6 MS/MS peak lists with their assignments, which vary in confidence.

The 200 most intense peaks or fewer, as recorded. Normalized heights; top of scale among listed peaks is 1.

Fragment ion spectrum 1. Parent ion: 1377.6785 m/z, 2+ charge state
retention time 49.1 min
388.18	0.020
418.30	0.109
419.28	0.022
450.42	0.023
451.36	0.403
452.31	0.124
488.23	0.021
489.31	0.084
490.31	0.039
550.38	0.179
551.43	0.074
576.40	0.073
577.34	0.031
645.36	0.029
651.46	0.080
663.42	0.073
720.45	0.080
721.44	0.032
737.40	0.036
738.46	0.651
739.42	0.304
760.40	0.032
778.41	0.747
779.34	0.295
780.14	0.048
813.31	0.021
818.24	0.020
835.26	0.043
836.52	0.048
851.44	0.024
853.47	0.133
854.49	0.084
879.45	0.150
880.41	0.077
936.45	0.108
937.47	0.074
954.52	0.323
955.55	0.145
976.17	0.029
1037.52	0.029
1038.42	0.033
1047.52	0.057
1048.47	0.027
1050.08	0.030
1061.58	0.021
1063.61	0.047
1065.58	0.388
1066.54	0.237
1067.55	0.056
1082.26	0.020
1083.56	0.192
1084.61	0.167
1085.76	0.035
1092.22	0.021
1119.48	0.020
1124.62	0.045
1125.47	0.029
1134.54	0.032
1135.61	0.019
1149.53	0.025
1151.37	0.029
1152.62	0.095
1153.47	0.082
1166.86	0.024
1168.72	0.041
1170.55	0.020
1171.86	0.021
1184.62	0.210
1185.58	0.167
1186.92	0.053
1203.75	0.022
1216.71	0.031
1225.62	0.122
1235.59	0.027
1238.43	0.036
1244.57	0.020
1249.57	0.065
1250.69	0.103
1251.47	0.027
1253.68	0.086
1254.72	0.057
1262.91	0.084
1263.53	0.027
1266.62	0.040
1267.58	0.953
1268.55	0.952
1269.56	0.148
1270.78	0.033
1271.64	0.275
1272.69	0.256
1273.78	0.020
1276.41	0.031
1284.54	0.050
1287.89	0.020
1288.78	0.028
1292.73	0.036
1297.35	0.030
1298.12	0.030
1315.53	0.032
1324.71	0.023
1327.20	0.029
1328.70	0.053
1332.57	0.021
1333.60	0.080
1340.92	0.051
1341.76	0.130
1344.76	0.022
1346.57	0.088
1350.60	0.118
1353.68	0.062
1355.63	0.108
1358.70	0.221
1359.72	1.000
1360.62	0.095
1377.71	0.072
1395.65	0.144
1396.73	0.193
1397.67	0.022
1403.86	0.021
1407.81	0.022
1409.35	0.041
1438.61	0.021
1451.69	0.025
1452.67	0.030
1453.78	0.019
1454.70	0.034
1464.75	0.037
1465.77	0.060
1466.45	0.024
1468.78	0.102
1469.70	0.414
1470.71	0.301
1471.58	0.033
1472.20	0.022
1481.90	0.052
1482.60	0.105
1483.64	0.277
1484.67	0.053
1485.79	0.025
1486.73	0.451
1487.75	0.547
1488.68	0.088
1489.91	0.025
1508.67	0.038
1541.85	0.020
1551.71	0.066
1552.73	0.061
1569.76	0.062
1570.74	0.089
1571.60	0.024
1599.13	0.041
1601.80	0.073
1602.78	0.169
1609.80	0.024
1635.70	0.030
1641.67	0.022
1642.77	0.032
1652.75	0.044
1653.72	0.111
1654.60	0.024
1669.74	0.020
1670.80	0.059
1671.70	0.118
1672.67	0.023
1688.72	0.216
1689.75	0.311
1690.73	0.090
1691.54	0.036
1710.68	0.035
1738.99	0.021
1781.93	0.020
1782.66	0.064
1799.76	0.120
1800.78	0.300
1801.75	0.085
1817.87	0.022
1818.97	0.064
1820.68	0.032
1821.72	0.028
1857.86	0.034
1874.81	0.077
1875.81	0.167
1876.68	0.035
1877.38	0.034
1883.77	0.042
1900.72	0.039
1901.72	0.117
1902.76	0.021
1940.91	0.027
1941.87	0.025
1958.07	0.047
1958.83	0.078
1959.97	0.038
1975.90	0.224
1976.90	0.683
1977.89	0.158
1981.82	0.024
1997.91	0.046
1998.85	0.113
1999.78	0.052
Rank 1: (+304.21)-LASSDTGESDQSSTETDSTVK(+304.21) via the M+1 peak [secure]
Cleavages seen: 20 of 20
Labelled peaks:
1267.58,b10
1268.55,b10 M+1
778.41,b5
738.46,y4
1486.73,y11
1469.70,y11-NH3
451.36,y1
1065.58,b8
954.52,y6
739.42,y4 M+1
1470.71,y11-NH3 M+1
1800.78,y14-NH3
779.34,b5 M+1
1271.64,y9
1272.69,y9 M+1
1975.90,y16
1358.70,y10
1688.72,y13
1184.62,y8
1083.56,y7
550.38,y2
1084.61,y7 M+1
1185.58,y8 M+1
879.45,b6
955.55,y6 M+1
1395.65,b11
853.47,y5
452.31,y1 M+1
1799.76,b15
1671.70,y13-NH3
1998.85,b17-NH3
1653.72,b14-NH3
418.30,b1
936.45,b7
1482.60,b12
1468.78,y11-H2O
1152.62,b9
1253.68,y9-H2O
1801.75,y14-NH3 M+1
489.31,b2
854.49,y5 M+1
1153.47,b9 M+1
651.46,y3
720.45,y4-H2O
1958.83,y16-NH3
1874.81,y15
880.41,b6 M+1
551.43,y2 M+1
1601.80,y12
663.42,b4
576.40,b3
1551.71,b13-H2O
1249.57,b10-H2O
1569.76,b13
1254.72,y9-H2O M+1
1047.52,b8-H2O
1999.78,b17-NH3 M+1
1997.91,b17-H2O
1652.75,b14-H2O
1883.77,b16-NH3
1959.97,y16-NH3 M+1
1464.75,b12-H2O
1454.70,a12
1857.86,y15-NH3
1134.54,b9-H2O
1642.77,a14
760.40,b5-H2O
577.34,b3 M+1
1037.52,a8
645.36,b4-H2O
1048.47,b8-H2O M+1
1654.60,b14-NH3 M+1
851.44,a6
1672.67,y13-NH3 M+1
1817.87,y14
419.28,b1 M+1
1135.61,b9-H2O M+1

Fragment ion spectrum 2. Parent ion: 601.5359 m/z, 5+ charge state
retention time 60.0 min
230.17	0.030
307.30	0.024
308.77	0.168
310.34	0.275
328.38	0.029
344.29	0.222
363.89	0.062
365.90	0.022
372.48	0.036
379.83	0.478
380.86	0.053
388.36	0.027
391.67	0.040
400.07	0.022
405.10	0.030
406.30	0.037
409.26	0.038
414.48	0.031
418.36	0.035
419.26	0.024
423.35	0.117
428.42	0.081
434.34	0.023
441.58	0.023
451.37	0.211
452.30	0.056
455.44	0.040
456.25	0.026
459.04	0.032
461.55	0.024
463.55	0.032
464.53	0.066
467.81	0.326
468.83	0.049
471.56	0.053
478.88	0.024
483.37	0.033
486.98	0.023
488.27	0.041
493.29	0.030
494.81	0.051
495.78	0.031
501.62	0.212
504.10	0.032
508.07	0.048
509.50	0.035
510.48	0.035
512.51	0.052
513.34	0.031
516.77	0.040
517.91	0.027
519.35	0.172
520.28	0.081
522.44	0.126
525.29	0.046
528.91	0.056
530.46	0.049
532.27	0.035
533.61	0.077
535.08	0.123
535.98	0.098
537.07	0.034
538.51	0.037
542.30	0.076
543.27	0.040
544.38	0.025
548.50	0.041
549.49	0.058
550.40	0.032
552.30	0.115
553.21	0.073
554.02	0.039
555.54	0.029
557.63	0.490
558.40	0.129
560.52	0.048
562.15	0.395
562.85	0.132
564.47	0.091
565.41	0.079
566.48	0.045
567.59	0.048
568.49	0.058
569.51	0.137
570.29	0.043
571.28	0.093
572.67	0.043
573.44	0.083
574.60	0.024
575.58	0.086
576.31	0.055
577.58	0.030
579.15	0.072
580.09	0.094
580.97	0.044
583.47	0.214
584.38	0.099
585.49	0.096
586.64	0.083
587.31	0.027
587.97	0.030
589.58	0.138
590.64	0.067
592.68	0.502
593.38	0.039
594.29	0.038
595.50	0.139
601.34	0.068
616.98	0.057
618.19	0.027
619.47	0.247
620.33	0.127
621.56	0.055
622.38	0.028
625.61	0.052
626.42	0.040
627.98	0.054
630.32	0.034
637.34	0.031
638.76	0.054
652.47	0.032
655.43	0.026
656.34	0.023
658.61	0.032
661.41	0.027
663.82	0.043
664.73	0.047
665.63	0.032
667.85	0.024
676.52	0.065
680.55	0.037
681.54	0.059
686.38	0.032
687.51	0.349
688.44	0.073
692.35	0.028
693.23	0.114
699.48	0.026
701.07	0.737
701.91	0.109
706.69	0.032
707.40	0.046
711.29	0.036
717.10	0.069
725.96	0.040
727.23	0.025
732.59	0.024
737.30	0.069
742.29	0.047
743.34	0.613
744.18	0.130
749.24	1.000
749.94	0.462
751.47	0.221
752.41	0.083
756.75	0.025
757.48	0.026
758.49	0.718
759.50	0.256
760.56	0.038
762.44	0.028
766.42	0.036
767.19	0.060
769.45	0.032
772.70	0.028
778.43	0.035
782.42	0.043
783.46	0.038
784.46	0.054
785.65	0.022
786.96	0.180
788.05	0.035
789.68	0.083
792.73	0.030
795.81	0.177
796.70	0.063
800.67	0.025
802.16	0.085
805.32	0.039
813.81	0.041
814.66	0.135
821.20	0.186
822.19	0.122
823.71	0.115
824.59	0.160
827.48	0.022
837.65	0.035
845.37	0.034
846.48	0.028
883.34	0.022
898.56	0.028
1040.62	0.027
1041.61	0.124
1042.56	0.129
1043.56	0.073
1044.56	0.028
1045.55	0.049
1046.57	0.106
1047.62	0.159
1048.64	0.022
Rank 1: (+304.21)-TLPAAPASTNTTATPSLTHM(+15.99)VPAK(+304.21) via the M+1 peak [probable]
Cleavages seen: 10 of 23
Labelled peaks:
749.24,y19 3+
701.07,y10 2+
758.49,b5
592.68,y14 3+
379.83,b5 2+
687.51,b4
310.34,y3 2+
759.50,b5 M+1
619.47,y3
751.47,b13 2+ or y11 2+
451.37,y1
786.96,y12 2+
519.35,b2
620.33,y3 M+1
522.44,y2
802.16,b14 2+
520.28,b2 M+1
688.44,b4 M+1
452.30,y1 M+1
406.30,b1

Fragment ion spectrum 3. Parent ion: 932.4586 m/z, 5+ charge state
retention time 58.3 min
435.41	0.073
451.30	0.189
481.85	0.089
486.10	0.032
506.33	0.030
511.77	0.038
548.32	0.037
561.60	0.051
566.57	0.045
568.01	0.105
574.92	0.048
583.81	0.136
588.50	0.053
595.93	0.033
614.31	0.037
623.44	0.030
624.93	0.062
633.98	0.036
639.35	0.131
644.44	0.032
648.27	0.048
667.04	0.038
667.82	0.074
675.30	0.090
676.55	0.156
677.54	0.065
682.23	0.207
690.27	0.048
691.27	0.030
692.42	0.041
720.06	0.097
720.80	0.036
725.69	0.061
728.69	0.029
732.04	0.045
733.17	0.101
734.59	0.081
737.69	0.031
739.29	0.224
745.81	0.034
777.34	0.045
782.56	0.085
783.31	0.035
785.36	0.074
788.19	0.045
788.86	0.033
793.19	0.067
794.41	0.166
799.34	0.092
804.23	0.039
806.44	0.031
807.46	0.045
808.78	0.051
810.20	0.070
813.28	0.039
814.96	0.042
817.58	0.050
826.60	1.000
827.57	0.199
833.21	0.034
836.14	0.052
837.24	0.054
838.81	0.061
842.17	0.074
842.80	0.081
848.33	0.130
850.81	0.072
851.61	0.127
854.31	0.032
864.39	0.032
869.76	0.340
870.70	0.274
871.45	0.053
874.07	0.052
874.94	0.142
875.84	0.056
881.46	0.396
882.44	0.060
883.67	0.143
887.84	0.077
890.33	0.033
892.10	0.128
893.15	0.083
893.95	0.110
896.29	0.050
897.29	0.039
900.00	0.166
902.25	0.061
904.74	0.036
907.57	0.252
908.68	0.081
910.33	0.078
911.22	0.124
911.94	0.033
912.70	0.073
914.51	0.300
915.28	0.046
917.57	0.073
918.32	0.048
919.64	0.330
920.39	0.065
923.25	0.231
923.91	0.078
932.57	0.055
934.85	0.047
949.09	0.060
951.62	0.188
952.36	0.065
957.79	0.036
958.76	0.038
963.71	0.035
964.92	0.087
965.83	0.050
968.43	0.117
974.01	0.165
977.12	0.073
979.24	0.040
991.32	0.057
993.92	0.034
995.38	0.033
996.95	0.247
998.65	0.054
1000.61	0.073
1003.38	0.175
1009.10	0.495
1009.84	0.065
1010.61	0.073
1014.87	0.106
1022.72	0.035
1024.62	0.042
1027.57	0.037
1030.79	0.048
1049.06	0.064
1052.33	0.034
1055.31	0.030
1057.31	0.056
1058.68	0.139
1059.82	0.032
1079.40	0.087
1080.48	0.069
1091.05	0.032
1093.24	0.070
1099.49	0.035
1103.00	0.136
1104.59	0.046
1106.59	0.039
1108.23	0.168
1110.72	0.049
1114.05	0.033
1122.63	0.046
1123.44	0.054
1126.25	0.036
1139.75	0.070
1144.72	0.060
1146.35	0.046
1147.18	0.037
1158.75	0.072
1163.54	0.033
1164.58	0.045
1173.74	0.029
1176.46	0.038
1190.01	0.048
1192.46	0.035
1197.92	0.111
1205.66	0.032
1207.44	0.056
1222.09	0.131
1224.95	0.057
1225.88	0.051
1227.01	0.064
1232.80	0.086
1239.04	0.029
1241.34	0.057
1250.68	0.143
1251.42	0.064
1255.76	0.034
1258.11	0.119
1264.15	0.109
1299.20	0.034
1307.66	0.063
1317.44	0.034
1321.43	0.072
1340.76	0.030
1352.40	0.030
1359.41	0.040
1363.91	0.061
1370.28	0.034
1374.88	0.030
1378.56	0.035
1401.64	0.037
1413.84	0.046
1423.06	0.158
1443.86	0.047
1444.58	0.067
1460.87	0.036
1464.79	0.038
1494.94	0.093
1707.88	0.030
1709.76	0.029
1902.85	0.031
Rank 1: (+304.21)-QSPDHPTVGAGVLHITENGPTEVDYSPSDM(+15.99)QDSSLSHK(+304.21) via the M+1 peak [probable] / (+304.21)-QSPDHPTVGAGVLHITEN(+0.98)GPTEVDYSPSDM(+15.99)QDSSLSHK(+304.21) [outside chance]
Either deamidation, or the instrument picked a heavier isotope.
Cleavages seen: 16 of 37
Labelled peaks under the best match:
826.60,y12 2+
1009.10,y15 2+
881.46,b23 3+
869.76,y13 2+ or b5
919.64,b24 3+
907.57,b15 2+
739.29,b19 3+
451.30,y1
951.62,y14 2+
1108.23,b19 2+
974.01,b25 3+
1423.06,y23 2+
676.55,b11 2+
1250.68,y20 2+
583.81,b8 2+
1103.00,y27 3+ or b29 3+
1222.09,y19 2+
848.33,b22 3+
1197.92,y31 3+ or b21-H2O 2+
1494.94,b26-H2O 2+
675.30,y3
481.85,y6 2+
1232.80,b32 3+
782.56,b13 2+
734.59,y10 2+
588.50,y2

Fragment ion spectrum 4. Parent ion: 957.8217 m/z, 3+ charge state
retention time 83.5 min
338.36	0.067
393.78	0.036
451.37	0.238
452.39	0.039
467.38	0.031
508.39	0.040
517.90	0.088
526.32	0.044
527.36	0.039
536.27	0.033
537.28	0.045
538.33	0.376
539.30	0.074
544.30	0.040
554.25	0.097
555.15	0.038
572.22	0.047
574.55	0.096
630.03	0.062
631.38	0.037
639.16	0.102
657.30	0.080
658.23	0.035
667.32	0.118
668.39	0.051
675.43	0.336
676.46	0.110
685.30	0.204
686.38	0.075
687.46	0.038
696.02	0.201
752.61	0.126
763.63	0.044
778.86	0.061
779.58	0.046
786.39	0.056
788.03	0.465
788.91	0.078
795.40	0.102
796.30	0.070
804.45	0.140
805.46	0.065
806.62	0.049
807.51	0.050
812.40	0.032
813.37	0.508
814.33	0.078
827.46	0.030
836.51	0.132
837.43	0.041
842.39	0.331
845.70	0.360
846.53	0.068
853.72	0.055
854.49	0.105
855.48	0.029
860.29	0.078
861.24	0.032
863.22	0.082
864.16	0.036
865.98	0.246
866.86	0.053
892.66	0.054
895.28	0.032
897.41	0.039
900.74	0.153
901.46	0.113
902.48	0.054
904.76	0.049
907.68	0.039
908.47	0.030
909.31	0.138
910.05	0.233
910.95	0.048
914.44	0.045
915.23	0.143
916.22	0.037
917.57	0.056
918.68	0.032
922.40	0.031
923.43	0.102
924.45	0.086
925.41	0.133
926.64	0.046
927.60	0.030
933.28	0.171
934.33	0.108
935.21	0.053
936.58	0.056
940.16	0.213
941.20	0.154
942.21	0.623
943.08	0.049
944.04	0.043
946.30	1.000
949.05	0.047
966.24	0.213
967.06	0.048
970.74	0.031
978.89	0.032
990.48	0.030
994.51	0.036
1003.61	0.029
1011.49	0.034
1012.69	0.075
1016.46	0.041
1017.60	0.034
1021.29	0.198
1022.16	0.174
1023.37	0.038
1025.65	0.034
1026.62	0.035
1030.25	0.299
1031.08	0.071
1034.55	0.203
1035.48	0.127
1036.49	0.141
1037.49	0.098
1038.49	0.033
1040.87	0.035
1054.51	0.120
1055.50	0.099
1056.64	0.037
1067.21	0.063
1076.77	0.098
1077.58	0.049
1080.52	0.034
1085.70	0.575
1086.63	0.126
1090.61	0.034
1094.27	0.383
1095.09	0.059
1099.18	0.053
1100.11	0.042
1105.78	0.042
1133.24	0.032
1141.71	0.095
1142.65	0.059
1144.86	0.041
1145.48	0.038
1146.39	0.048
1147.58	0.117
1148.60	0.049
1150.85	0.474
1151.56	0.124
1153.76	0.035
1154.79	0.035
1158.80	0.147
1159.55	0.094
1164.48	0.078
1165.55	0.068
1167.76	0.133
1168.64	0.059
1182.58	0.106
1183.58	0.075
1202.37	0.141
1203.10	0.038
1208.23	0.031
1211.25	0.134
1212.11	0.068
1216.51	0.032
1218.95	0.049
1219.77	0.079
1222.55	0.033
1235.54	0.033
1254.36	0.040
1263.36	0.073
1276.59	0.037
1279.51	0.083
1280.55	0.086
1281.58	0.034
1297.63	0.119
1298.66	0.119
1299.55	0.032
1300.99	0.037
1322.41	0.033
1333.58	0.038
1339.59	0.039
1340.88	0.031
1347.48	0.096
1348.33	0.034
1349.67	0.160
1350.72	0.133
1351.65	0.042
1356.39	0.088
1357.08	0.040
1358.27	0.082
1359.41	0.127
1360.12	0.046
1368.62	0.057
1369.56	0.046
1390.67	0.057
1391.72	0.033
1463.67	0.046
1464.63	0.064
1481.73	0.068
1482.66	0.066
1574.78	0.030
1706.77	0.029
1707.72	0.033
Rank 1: EFASHLQQLQDALNELTEEHSK(+304.21) [secure]
Precursor mass error: +2.1 ppm; Cleavages seen: 18 of 21
Labelled peaks:
813.37,b7
1150.85,y17 2+
788.03,y11 2+
1094.27,y16 2+
538.33,y2
845.70,y12 2+
675.43,y3
842.39,y19 3+
1030.25,y15 2+
865.98,y20 3+
451.37,y1
966.24,y14 2+
685.30,b6
1034.55,y6
696.02,y9 2+
1036.49,b9-H2O
804.45,y4
1211.25,b21 2+
1167.76,b20 2+
1035.48,y6 M+1
752.61,y10 2+
1054.51,b9
1297.63,b11
1298.66,b11 M+1
667.32,b6-H2O
1147.58,y7
676.46,y3 M+1
1182.58,b10
795.40,b7-H2O
923.43,b8-H2O
1055.50,b9 M+1
554.25,b5-H2O
1141.71,y17-H2O 2+
517.90,y6 2+
863.22,b15 2+
814.33,b7 M+1
1183.58,b10 M+1
686.38,b6 M+1
539.30,y2 M+1
1481.73,b13
1482.66,b13 M+1
805.46,y4 M+1
1390.67,y9
1368.62,b12
786.39,y4-H2O
668.39,b6-H2O M+1
1148.60,y7 M+1
572.22,b5
1369.56,b12 M+1
452.39,y1 M+1
555.15,b5-H2O M+1
1276.59,y8
1391.72,y9 M+1
1574.78,y11

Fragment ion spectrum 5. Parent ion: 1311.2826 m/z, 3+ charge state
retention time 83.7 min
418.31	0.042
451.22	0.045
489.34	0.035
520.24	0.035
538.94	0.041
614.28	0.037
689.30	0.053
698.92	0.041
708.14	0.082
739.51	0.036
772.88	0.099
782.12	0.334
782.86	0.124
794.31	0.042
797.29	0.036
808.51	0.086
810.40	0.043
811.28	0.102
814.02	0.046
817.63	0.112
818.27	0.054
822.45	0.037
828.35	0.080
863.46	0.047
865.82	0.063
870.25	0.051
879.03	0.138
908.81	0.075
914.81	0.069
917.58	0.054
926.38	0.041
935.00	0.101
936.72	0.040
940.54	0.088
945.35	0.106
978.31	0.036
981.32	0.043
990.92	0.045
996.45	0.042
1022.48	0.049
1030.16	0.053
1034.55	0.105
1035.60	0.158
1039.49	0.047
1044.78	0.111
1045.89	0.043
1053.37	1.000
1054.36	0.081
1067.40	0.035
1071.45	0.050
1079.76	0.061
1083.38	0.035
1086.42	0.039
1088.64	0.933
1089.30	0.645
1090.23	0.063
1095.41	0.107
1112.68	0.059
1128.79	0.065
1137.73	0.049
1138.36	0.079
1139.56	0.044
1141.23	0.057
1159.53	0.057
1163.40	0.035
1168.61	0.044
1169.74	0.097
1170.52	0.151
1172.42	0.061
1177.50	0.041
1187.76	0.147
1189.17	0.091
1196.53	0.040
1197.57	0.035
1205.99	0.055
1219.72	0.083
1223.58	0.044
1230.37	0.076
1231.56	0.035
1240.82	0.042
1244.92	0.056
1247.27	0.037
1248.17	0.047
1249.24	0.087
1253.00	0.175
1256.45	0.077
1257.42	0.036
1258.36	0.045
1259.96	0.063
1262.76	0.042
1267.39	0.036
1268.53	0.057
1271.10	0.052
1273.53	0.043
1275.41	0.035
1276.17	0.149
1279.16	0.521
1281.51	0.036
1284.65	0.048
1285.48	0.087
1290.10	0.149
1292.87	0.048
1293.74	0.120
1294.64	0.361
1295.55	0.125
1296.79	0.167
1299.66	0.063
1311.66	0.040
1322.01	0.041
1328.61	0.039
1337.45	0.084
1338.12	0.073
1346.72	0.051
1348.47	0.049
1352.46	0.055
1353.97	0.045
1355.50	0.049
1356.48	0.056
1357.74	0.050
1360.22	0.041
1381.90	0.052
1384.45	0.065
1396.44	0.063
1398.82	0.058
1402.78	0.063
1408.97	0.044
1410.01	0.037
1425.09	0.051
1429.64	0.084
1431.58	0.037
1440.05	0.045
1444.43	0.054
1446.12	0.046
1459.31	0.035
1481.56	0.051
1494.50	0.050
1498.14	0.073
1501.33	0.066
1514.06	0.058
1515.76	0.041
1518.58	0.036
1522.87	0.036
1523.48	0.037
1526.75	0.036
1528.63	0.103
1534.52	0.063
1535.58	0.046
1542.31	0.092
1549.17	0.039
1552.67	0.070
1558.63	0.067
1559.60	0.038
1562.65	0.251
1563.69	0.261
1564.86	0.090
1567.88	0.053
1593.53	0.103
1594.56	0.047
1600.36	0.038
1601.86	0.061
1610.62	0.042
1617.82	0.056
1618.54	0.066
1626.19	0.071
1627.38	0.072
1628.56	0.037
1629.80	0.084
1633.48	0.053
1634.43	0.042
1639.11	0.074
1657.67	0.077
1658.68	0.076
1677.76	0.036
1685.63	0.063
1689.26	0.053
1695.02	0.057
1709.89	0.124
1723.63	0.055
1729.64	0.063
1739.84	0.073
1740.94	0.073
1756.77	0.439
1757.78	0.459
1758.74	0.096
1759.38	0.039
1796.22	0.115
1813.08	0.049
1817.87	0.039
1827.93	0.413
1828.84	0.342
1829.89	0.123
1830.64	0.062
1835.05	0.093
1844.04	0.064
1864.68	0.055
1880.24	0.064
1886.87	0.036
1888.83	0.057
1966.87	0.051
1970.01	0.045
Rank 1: (+304.21)-LAS(+79.97)PSGSTSSGLEVVAPEGTSAPGGGPGTLDDSATIC(+45.99)R [outside chance] / (+304.21)-LASPSGS(+79.97)TSSGLEVVAPEGTSAPGGGPGTLDDSATIC(+45.99)R [outside chance] / (+304.21)-LASPS(+79.97)GSTSSGLEVVAPEGTSAPGGGPGTLDDSATIC(+45.99)R [outside chance] / (+304.21)-LASPSGSTS(+79.97)SGLEVVAPEGTSAPGGGPGTLDDSATIC(+45.99)R [outside chance]
Positional isomers that this scan does not fully resolve.
Labelled peaks under the best match:
1053.37,y22 2+
1088.64,y23 2+
1756.77,b15
1827.93,b16
1294.64,y12
1828.84,b16 M+1
782.12,y16 2+
1563.69,y16 M+1
1562.65,y16
1187.76,y25 2+
879.03,b15 2+
1295.55,y12 M+1
817.63,y17 2+
811.28,y7
1337.45,y28 2+
1629.80,a14 or y35-H2O 2+
1429.64,b12
1558.63,b13
1039.49,y9
418.31,b1
926.38,y8
1559.60,b13 M+1
489.34,b2

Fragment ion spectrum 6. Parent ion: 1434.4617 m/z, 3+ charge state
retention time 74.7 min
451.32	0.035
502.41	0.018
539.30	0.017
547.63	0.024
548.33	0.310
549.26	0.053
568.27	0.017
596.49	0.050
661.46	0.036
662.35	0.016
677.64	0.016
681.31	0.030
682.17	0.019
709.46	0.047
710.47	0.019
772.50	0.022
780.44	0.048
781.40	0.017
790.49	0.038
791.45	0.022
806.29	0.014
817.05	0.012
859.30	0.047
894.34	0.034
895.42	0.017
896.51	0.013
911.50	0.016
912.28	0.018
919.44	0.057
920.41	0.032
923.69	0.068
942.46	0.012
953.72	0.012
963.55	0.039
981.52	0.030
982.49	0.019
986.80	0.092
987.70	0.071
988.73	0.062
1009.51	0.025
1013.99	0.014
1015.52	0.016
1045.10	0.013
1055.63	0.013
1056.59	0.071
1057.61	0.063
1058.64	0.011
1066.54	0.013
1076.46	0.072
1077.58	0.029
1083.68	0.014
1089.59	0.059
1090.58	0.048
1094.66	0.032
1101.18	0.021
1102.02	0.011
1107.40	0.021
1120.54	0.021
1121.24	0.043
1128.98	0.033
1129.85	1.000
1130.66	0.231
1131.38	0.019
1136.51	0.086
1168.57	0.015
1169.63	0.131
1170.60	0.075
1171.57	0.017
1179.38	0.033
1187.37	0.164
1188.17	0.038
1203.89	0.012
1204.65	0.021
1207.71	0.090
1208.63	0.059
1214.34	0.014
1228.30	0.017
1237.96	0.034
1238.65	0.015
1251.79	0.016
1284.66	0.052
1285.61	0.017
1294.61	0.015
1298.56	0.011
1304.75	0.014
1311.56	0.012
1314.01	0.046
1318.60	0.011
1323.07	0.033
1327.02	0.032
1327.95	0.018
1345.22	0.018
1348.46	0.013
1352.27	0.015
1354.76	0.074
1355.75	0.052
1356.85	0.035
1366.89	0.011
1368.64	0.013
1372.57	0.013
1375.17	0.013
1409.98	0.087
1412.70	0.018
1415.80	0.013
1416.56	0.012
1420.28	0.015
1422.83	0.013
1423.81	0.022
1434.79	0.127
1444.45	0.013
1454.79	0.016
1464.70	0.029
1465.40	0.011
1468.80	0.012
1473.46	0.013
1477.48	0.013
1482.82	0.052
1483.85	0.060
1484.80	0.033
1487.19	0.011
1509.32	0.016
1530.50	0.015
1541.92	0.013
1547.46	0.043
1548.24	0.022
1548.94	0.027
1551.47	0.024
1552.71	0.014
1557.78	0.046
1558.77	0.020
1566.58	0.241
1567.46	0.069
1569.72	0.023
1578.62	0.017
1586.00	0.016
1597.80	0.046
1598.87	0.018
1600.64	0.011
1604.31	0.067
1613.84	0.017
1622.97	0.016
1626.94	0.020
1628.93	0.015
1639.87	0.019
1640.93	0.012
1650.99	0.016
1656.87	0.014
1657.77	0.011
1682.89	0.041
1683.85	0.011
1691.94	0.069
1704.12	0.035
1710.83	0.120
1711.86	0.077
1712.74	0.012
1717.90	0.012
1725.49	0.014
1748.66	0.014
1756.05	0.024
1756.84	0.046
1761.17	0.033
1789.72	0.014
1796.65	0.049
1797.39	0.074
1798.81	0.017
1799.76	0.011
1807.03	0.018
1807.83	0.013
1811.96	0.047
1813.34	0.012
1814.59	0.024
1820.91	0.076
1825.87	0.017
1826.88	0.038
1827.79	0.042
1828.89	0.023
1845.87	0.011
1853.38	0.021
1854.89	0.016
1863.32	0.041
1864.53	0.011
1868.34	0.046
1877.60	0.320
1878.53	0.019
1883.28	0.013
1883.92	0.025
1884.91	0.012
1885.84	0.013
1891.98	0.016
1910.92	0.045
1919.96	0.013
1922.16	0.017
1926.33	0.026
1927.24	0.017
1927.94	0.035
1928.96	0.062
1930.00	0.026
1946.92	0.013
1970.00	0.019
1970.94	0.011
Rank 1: (+304.21)-GPHLANSILFQSSGLTN(+0.98)GIIEEK(+304.21)DIHEELPK(+304.21) via the M+1 peak [probable]
Cleavages seen: 18 of 30
Labelled peaks:
1129.85,y14 2+
548.33,y2
1566.58,b24 2+
1187.37,y15 2+
1169.63,y7
1207.71,b9
1409.98,y20 2+
1136.51,y25 3+
1170.60,y7 M+1
1354.76,b10
1056.59,y6
1483.85,b11 M+1
1208.63,b9 M+1
919.44,y5
549.26,y2 M+1
1284.66,y8
1355.75,b10 M+1
1482.82,b11
780.44,b5
709.46,b4
1547.46,y22 2+
963.55,b7-H2O
790.49,y4
661.46,y3
451.32,y1
1927.94,b16
1094.66,b8
920.41,y5 M+1
981.52,b7
1756.05,b27 2+
772.50,y4-H2O
791.45,y4 M+1
710.47,b4 M+1
982.49,b7 M+1
781.40,b5 M+1
1285.61,y8 M+1
662.35,y3 M+1

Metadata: Sample from Homo sapiens. The study used BioID proximity labelling to identify proteins near the receptor tyrosine kinase ALK in neuroblastoma cells. Cells expressing inducible ALK-BirA* fusions were stimulated with ALKAL ligands with or without the ALK inhibitor lorlatinib. Biotinylated proteins were pulled down and quantified by TMT multiplexing. Conditions of this sample: strain: neuroblastoma cell line expressing inducible ALK-BirA*; material: cells; extract: streptavidin pull-down of biotinylated proteins. The proteins had been digested by trypsin. Data were collected with CID fragmentation on Orbitrap Fusion Lumos. Low-resolution MS/MS; allow 0.5 m/z on fragment masses.